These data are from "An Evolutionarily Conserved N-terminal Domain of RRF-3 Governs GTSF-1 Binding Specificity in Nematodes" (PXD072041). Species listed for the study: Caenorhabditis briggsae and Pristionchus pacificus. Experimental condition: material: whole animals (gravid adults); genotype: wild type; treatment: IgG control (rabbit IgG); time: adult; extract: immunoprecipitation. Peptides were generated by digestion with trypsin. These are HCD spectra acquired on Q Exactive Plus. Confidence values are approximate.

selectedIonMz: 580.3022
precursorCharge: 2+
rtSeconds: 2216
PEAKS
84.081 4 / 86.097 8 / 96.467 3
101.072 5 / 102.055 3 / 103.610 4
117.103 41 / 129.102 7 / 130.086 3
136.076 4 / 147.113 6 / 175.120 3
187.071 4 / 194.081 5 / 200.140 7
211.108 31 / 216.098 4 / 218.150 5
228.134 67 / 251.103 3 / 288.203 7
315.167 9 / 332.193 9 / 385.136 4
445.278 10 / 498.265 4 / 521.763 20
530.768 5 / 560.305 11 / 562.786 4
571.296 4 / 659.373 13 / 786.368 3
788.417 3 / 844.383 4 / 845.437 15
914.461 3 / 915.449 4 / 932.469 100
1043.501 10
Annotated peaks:
147.113  y1 +K
218.150  y2 +A
332.193  y3 +N
445.278  y4 +L
560.305  y5 +D
659.373  y6 +V
788.417  y7 +E
845.437  y8 +G
932.469  y9 +S
530.768  y10 2+ +Q
228.134  b2 +VQ
315.167  b3 +S
129.102  y1-H2O
130.086  y1-NH3
914.461  y9-H2O
915.449  y9-NH3
1043.501  y10-NH3
521.763  y10-H2O 2+
211.108  b2-NH3
200.140  a2
571.296  prec-H2O 2+
187.071  GE internal
216.098  QS internal
84.081  Imm-K-NH3
86.097  Imm-L/I
101.072  Imm-Q
102.055  Imm-E
Match: VQSGEVDLNAK (prob. 0.99)
Modified residues: none
Molecular formula: C48H82N14O19
Calculated monoisotopic mass: 1158.5881 Da
Matched intensity: 80%
Backbone bonds with an ion: 10 of 10
Protein: Cytochrome P450 (WBGene00113077, A0A2A6B2H4)
Protein positions: 278-288
Protein's organism: Pristionchus pacificus
Precursor neutral mass: 1158.590 Da
Stretches of unproven order: none